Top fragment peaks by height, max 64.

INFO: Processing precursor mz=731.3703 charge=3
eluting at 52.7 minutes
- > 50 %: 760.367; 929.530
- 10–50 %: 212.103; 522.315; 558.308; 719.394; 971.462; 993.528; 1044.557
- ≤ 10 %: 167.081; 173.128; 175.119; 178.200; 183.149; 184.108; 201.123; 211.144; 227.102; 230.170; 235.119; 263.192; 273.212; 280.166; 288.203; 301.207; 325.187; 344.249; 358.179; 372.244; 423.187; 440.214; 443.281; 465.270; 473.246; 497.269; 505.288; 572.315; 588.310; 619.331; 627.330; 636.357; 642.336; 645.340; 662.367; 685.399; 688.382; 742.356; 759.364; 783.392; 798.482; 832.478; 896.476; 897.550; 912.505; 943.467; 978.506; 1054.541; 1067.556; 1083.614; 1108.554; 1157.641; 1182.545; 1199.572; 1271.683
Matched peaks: 175.119 is y1 +R | 288.203 is y2 +I | 522.315 is y4 +PH | 636.357 is y5 +N | 783.392 is y6 +M(+15.99) | 896.476 is y7 +L | 993.528 is y8 +P | 497.269 is y8++ | 1108.554 is y9 +D | 301.207 is b1 +(+229.16)-A | 372.244 is b2 +A | 443.281 is b3 +A | 558.308 is b4 +D | 645.340 is b5 +S | 760.367 is b6 +D | 971.462 is b8 +PN | 1199.572 is b10 +LD | 505.288 is y4-NH3 | 619.331 is y5-NH3 | 719.394 is y6-CH4SO | 832.478 is y7-CH4SO | 929.530 is y8-CH4SO | 465.270 is y8-CH4SO++ | 1044.557 is y9-CH4SO | 1157.641 is y10-CH4SO | 1271.683 is y11-CH4SO | 627.330 is b5-H2O | 742.356 is b6-H2O | 1182.545 is b10-NH3 | 273.212 is a1 | 344.249 is a2 | 943.467 is a8 | 183.149 is internal PL-CO | 184.108 is internal PN-CO | 211.144 is internal PL | 212.103 is internal PN | 235.119 is internal PH | 325.187 is internal PNL | 358.179 is internal PLM(+15.99) | 440.214 is internal DPNL | 230.170 is intact tag
Top hit: (+229.16)-AAADSDPNLDPLM(+15.99)NPHIR (confidence 0.99)
Elemental formula: C90[13C]4H151N26[15N]O31S
Precursor mass error: -0.2 ppm
Matched intensity: 85%
Bond coverage: 15 of 17
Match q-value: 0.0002
Protein match: Zinc finger protein-like 1 (Zfpl1, Q9DB43)
Species: Mus musculus
Observed mass: 2191.089 Da
Order not shown by the fragments: P7-N8, P15-H16

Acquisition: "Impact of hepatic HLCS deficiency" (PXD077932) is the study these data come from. Biological source: Mus musculus. Recorded for this sample: run type: fraction series; material: liver; genotype: Hlcs floxed; time: 24 h fasted; tmt mix: eGFP-injected control and iCre-injected Hlcs liver knockout; fraction: 24. The protein sample was treated with trypsin for digestion. Fragmentation was carried out by HCD, with Orbitrap Fusion Lumos as the instrument.